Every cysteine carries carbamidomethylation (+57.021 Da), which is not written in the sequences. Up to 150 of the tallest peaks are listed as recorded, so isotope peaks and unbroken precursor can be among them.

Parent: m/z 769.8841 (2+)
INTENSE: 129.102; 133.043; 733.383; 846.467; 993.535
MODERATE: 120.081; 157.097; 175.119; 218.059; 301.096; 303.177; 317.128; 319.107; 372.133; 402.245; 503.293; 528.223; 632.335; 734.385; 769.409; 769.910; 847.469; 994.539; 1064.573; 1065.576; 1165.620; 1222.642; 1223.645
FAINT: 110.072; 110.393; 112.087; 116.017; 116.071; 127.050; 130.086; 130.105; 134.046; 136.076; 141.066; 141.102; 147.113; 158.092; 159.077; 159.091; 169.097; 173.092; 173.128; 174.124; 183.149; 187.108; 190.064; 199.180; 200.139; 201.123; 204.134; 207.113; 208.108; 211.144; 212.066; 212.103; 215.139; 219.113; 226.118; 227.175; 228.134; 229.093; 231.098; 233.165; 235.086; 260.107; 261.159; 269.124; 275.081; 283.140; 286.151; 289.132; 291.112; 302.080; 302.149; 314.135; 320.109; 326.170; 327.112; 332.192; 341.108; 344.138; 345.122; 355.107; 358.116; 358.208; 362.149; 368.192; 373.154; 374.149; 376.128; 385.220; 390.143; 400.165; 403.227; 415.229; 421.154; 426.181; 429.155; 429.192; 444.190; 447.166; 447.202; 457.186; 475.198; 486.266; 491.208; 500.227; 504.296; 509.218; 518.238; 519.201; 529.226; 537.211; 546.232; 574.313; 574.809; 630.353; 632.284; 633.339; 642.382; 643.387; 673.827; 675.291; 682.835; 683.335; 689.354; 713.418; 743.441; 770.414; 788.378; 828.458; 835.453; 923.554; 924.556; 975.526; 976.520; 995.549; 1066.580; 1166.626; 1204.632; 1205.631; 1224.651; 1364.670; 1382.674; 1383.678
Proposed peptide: GVCGTAFLTETVQR
Certainty: 0.99
Modified residues: only the fixed ones; Formula: C65H107N19O22S; Error: -1.4 ppm; Explained intensity: 76%; Backbone bonds with an ion: 12 of 13; Precursor neutral mass: 1537.754 Da; Order not fixed by the main ion series: G1-V2
Ions assigned: 112.087: immonium R-NH3; 120.081: immonium F; 129.102: a2; 130.105: a2 13C; 133.043: immonium C(cam); 134.046: immonium C(cam) 13C; 141.066: internal GT-H2O; 157.097: b2; 158.092: y1-NH3; 159.077: internal GT; 173.092: internal TA; 173.128: internal TV-CO; 175.119: y1; 190.064: internal CG-CO; 200.139: internal VQ-CO; 201.123: internal TV; 215.139: internal LT; 218.059: internal CG; 219.113: internal AF; 228.134: internal VQ; 231.098: internal TE; 233.165: internal FL-CO; 260.107: internal VC; 261.159: internal FL; 286.151: y2-NH3; 289.132: a3; 301.096: internal CGT-H2O; 303.177: y2; 317.128: b3; 319.107: internal CGT; 320.109: internal CGT 13C; 374.149: b4; 385.220: y3-NH3; 390.143: internal CGTA; 402.245: y3; 447.202: a5; 457.186: b5-H2O; 475.198: b5; 486.266: y4-NH3; 503.293: y4; 504.296: y4 13C; 518.238: a6; 528.223: b6-H2O; 529.226: b6-H2O 13C; 546.232: b6; 574.313: y10-H2O 2+; 632.335: y5; 633.339: y5 13C; 675.291: b7-H2O; 682.835: y12-H2O 2+; 683.335: y12-H2O 2+ 13C; 733.383: y6; 734.385: y6 13C; 788.378: b8-H2O; 828.458: y7-H2O; 846.467: y7; 847.469: y7 13C; 975.526: y8-H2O; 976.520: y8-H2O 13C; 993.535: y8; 994.539: y8 13C; 995.549: y8 13C2; 1064.573: y9; 1065.576: y9 13C; 1066.580: y9 13C2; 1165.620: y10; 1166.626: y10 13C; 1204.632: y11-H2O; 1205.631: y11-H2O 13C; 1222.642: y11; 1223.645: y11 13C; 1224.651: y11 13C2; 1382.674: y12; 1383.678: y12 13C

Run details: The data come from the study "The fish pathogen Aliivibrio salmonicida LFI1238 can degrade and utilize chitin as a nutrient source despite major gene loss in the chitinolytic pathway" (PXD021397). Derived from Aliivibrio salmonicida LFI1238. The sample: strain: LFI1238; medium: minimal medium with 1% beta-chitin as sole carbon source; time: mid-exponential phase. Proteolysis: trypsin. Spectra from Q Exactive, fragmentation method HCD.